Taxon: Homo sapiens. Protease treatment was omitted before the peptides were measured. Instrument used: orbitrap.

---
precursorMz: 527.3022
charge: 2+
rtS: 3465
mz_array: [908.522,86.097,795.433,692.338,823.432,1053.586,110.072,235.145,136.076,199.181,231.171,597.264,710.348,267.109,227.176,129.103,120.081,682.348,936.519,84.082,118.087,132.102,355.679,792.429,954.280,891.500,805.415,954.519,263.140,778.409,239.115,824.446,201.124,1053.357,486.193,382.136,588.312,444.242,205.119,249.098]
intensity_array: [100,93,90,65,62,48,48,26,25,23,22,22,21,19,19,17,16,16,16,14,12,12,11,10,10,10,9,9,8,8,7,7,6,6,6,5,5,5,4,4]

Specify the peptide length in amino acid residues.
Number of residues: 9.

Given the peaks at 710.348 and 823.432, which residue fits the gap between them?
The interval measures 113.084 and matches leucine or isoleucine (L/I), residue mass 113.084.

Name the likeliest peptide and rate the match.
HEDSKILLV (very strong, 99%)

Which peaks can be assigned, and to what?
118.087 = y1; 231.171 = y2; 267.109 = b2; 382.136 = b3; 597.264 = b5; 710.348 = b6; 355.679 = b6^2; 823.432 = b7; 936.519 = b8; 249.098 = b2-18; 692.338 = b6-18; 805.415 = b7-18; 239.115 = a2; 795.433 = a7; 908.522 = a8; 199.181 = internal IL-28; 227.176 = internal IL; 84.082 = K-17 immonium; 86.097 = L/I immonium; 110.072 = H immonium

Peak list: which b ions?
b2, b3, b5, b6, b7 and b8.

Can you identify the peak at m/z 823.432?
The annotation at m/z 823.432 is b7, which stands for the first 7 residues (HEDSKIL), charge 1+.

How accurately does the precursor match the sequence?
Calc. m/z 527.3006, error +3.1 ppm.

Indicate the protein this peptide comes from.
General transcription factor 3C polypeptide 4 (GTF3C4, Q9UKN8), residues 601 to 609.